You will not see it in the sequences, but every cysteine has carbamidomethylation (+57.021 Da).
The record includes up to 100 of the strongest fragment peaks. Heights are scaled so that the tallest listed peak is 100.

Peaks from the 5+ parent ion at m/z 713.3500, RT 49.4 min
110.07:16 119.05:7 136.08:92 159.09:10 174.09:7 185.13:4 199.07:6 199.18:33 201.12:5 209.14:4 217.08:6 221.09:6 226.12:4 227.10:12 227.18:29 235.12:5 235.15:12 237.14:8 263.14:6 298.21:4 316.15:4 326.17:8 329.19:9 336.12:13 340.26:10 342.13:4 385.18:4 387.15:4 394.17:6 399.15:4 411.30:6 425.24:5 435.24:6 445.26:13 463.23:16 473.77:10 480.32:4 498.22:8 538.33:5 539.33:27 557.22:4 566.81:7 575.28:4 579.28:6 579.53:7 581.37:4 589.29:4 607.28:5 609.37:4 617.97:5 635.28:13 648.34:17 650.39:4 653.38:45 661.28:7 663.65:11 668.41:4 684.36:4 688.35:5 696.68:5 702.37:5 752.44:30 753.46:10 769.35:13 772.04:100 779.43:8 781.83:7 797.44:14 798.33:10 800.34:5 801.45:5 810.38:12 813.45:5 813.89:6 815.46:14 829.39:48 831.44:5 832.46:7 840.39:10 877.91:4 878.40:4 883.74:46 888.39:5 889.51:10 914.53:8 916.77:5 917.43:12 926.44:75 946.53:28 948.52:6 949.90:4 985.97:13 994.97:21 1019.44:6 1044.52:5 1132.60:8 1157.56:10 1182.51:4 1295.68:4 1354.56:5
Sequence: LLLASTSEVYGDPEVHPQSEDYWGHVNPIGPR [90%]
Chemical formula: C160H236N42O51; Protein match: UDP-glucuronic acid decarboxylase 1 (UXS1, Q8NBZ7); Position in protein: 197-228; Species: Homo sapiens
Peak annotations: 110.07: Imm-H | 136.08: Imm-Y | 159.09: Imm-W | 185.13: internal-LA | 199.07: internal-SE-H2O | 199.18: a2 | 209.14: internal-VH-CO | 217.08: internal-SE | 221.09: internal-YG | 226.12: internal-PQ | 227.10: internal-PE | 227.18: b2 | 235.12: internal-HP | 235.15: internal-VY-CO | 237.14: internal-VH | 263.14: internal-VY | 298.21: internal-LLA | 316.15: internal-SEV | 326.17: internal-PEV | 329.19: y3 | 336.12: internal-YGD | 340.26: b3 | 342.13: internal-DPE | 399.15: internal-GDPE | 411.30: b4 | 445.26: y8++ | 463.23: internal-PEVH | 473.77: y9++ | 480.32: b5-H2O | 539.33: y5 | 557.22: internal-PQSED | 566.81: y10++ | 581.37: b6-H2O | 617.97: y16+++ | 648.34: y11++ | 653.38: y6 | 663.65: y17+++ | 668.41: b7-H2O | 696.68: y18+++ | 752.44: y7 | 772.04: y20+++ | 797.44: b8-H2O | 810.38: y21+++ | 813.89: y14++ | 815.46: b8 | 829.39: y22+++ | 877.91: y15++ | 883.74: y23+++ | 889.51: y8 | 914.53: b9 | 916.77: y24+++ | 917.43: y16-H2O++ | 926.44: y16++ | 946.53: y9 | 985.97: y17-H2O++ | 994.97: y17++ | 1044.52: y18++ | 1132.60: y10 | 1157.56: y20++

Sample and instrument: Taxon: Homo sapiens. Digestion was done with trypsin. How were the ions fragmented? By HCD.